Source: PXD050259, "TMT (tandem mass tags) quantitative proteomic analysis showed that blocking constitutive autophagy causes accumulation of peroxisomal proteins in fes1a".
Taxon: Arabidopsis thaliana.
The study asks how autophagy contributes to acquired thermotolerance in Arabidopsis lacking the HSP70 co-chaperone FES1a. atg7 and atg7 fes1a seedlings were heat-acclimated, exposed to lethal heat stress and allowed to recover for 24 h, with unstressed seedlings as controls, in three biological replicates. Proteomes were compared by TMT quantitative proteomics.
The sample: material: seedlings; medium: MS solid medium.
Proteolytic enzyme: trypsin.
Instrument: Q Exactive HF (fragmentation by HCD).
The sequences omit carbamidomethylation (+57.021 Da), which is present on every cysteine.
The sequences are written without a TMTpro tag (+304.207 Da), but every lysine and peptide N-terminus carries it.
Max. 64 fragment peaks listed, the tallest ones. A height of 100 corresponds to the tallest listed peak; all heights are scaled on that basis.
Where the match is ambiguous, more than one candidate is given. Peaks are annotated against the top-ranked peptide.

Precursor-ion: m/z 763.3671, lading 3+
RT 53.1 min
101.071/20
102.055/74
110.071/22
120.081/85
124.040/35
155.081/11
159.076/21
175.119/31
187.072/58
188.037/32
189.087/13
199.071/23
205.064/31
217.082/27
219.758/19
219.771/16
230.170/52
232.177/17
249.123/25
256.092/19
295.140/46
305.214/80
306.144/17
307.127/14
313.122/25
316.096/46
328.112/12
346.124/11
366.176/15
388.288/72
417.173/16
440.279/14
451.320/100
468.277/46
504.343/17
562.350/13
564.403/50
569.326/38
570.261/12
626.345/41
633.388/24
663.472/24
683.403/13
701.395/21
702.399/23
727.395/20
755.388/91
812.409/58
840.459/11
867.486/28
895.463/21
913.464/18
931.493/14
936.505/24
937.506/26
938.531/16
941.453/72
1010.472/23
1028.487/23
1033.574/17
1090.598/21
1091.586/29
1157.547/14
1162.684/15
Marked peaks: 313.12 [y2 +M[+15.9949]F] | 931.49 [y5 +KEG] | 468.28 [b1 +Y] | 569.33 [b2 +T] | 626.35 [b3 +G] | 755.39 [b4 +E] | 812.41 [b5 +G] | 941.45 [b6 +E] | 1028.49 [b7 +S] | 895.46 [b11++] | 249.12 [y2-CH4SO] | 306.14 [y3-CH4SO] | 867.49 [y5-CH4SO] | 938.53 [y6-CH4SO] | 1010.47 [b7-H2O] | 440.28 [a1] | 727.40 [a4] | 913.46 [a6] | 328.11 [internal-ESE-H2O] | 346.12 [internal-ESE] | 633.39 [internal-EAK] | 102.06 [E immonium] | 120.08 [F immonium] | 305.21 [tag ion]
Best match: YTGEGESEEAKEGM[+15.9949]F, near certain, 99%
Theoretical neutral mass: 2287.0811 Da; Precursor mass error: -0.7 ppm; Share of listed intensity explained: 45%; Bonds covered: 10 of 14; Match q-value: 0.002; Neutral mass: 2287.079 Da; Specificity: one end was not made by the enzyme